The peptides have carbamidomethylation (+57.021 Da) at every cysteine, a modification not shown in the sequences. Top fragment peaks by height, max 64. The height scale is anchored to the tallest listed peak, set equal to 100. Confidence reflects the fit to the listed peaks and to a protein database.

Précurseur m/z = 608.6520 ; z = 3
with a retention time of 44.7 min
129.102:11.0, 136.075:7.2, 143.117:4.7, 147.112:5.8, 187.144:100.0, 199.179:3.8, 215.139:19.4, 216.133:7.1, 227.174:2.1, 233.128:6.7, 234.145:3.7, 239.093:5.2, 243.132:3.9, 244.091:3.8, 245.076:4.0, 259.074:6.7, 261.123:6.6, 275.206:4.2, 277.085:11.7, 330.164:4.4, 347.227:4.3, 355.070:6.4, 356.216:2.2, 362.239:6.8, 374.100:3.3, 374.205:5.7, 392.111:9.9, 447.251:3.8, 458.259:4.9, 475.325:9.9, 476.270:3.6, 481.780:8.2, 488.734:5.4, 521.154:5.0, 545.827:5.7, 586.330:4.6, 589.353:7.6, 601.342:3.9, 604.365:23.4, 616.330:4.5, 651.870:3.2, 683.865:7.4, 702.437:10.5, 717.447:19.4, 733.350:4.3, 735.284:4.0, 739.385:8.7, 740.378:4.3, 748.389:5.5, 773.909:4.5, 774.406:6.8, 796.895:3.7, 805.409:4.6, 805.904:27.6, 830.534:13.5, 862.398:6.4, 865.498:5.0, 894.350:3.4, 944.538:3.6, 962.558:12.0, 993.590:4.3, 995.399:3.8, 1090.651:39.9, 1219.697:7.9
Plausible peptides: {"TLDQM[Oxidation]EPYLIELSKK": "confident"}
Chemical formula: C81H134N18O27S; Theoretical neutral mass: 1822.9387 Da; Error: -2.5 ppm; Intensity explained: 68%; Cleavages seen: 13 of 14; Precursor neutral mass: 1822.934 Da; Residues the ladder does not order: T1-L2
Fragment assignments: y1 at 147.112, y2 at 275.206, y3 at 362.239, y4 at 475.325, y5 at 604.365, y6 at 717.447, y7 at 830.534, y8 at 993.590, y9 at 1090.651, y9++ at 545.827, y10 at 1219.697, y11++ at 683.865, y13++ at 805.409, b2 at 215.139, b3 at 330.164, y1-H2O at 129.102, y10-H2O++ at 601.342, y11-CH4SO++ at 651.870, y12-NH3++ at 739.385, y13-NH3++ at 796.895, a2 at 187.144, int LI-CO at 199.179, int SK at 216.133, int LI at 227.174, int PY-CO at 233.128, int IE at 243.132, int DQ at 244.091, int M[Oxidation]E-H2O at 259.074, int PY at 261.123, int M[Oxidation]E at 277.085, int LIE at 356.216, int PYL at 374.205, int ELSK at 458.259, int PYLIE at 616.330, imm. Y at 136.075

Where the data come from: Organism of origin: Homo sapiens. Protease used: trypsin. Fragmentation was carried out by HCD.